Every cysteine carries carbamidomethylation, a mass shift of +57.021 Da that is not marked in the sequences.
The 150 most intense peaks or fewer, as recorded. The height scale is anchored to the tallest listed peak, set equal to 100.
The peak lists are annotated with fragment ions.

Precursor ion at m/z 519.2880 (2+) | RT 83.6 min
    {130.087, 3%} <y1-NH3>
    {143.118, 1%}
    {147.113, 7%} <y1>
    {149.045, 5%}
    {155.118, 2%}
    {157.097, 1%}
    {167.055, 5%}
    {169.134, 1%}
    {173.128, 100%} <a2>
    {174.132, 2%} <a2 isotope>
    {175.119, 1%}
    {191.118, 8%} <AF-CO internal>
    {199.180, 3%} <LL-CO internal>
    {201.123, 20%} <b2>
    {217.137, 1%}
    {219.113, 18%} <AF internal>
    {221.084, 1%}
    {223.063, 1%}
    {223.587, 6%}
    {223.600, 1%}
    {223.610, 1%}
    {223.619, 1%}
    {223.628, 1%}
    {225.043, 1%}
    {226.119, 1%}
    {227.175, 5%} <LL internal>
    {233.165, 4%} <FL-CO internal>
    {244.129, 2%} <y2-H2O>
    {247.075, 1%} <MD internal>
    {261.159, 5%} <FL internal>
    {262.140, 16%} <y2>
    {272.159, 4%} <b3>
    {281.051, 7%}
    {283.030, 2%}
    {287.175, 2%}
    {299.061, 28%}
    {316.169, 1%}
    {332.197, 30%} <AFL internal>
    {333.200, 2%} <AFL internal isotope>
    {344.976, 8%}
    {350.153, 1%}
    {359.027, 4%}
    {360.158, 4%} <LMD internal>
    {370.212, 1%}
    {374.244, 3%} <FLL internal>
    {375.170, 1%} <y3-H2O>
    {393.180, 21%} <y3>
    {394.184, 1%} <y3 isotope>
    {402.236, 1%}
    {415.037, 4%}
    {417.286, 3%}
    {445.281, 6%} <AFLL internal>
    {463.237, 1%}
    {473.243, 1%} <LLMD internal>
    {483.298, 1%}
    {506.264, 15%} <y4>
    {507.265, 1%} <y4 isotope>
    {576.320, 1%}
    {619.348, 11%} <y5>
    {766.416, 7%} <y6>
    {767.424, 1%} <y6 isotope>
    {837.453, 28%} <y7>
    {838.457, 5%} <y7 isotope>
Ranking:
1. TVAFLLMDK, confident
Modifications: none | Chemical formula: C48H80N10O13S | Monoisotopic mass: 1036.5627 Da | Share of listed intensity explained: 78% | Bond coverage: 7 of 8 | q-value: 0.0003 | Protein match: 1,4-alpha-glucan-branching enzyme 1, chloroplastic/amyloplastic (KK1_030562, A0A151RZ06) | Residues: 489-497 | Species: Cajanus cajan | Precursor neutral mass: 1036.561 Da

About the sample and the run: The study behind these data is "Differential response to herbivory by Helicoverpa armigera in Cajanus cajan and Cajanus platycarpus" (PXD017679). The analysed material came from Cajanus cajan. Sample conditions: material: leaf. Protein cleavage by trypsin. The instrument used was Q Exactive HF.